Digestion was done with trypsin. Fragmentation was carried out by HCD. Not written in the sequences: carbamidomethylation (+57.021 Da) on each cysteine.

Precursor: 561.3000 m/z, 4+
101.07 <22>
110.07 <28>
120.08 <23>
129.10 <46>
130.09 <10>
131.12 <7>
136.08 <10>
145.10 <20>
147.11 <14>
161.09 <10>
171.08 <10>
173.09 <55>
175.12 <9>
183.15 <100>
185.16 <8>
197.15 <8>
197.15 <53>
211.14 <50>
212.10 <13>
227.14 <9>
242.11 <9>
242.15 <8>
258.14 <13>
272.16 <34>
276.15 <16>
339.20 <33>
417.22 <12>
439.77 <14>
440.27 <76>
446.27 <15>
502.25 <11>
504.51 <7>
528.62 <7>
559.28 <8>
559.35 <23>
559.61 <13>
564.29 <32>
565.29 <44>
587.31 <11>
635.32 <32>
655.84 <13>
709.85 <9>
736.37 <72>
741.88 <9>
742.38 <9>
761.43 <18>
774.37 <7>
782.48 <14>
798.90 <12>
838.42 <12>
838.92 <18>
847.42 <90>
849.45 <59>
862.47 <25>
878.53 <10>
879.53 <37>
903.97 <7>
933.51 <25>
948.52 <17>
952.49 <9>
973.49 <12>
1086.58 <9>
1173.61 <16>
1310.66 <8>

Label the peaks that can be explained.
147.11 is y1, 276.15 is y2, 502.25 is y4, 973.49 is y8, 1086.58 is y9, 1173.61 is y10, 587.31 is y10^2+, 1310.66 is y11, 655.84 is y11^2+, 741.88 is y13^2+, 798.90 is y14^2+, 847.42 is y15^2+, 565.29 is y15^3+, 903.97 is y16^2+, 952.49 is y17^2+, 211.14 is b2, 339.20 is b3, 736.37 is b14^2+, 129.10 is y1-H2O, 130.09 is y1-NH3, 258.14 is y2-H2O, 838.42 is y15-H2O^2+, 838.92 is y15-NH3^2+, 183.15 is a2, 145.10 is internal TA-CO, 173.09 is internal TA, 212.10 is internal PN, 242.15 is internal LQ, 101.07 is immonium Q, 110.07 is immonium H, 742.38 is y13^2+ 13C

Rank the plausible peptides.
PLQPLPNTAHSISDRLPEEK
Chance of being right: 99%